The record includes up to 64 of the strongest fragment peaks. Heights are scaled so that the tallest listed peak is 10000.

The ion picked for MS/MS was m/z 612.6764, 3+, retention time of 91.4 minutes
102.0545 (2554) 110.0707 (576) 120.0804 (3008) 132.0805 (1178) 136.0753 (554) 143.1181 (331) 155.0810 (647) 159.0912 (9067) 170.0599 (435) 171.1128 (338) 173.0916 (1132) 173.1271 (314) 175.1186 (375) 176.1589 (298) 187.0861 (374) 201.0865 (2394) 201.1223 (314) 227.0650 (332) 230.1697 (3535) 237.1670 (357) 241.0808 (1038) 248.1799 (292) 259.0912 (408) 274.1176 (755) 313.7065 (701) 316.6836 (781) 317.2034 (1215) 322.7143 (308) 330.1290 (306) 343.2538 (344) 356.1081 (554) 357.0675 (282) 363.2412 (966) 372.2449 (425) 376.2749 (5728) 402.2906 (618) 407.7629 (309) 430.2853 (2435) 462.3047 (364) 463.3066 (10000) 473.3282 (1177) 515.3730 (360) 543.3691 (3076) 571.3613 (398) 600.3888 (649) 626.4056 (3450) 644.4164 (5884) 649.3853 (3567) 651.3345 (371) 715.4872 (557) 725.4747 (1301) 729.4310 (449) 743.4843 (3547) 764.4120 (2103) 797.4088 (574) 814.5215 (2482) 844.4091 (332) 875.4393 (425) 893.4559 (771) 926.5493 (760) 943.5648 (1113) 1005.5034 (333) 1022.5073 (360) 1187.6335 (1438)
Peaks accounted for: 102.0545 (imm. E) | 143.1181 (int VA-28) | 159.0912 (imm. W) | 171.1128 (int VA) | 173.0916 (int AE-28) | 173.1271 (int TV-28) | 201.0865 (int AE) | 201.1223 (int TV) | 230.1697 (whole tag) | 241.0808 (int EE-18) | 259.0912 (int EE) | 274.1176 (int WS) | 316.6836 (y3-17^2) | 317.2034 (b1) | 330.1290 (int AEE) | 376.2749 (y1) | 402.2906 (a2) | 430.2853 (b2) | 463.3066 (y2) | 515.3730 (a3) | 543.3691 (b3) | 626.4056 (b4-18) | 644.4164 (b4) | 649.3853 (y3) | 715.4872 (a5) | 725.4747 (b5-18) | 743.4843 (b5) | 764.4120 (y4) | 814.5215 (b6) | 875.4393 (y5-18) | 893.4559 (y5) | 943.5648 (b7) | 1187.6335 (b9)
Putative peptide: (+229.16)-SILTVAEEDWSK(+229.16)
Estimated probability: 0.99
Chemical formula: C77[13C]8H136N16[15N]2O26
Monoisotopic mass: 1835.0082 Da
Error: -0.5 ppm
Backbone bonds with an ion: 11 of 11
Precursor neutral mass: 1835.007 Da
Peptide ends: one end was not made by the enzyme
Order not fixed by the main ion series: none

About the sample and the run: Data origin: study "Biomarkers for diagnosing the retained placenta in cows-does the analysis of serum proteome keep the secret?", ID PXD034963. The sample originates from Bos taurus. Cleaved with trypsin. Data were collected on Q Exactive.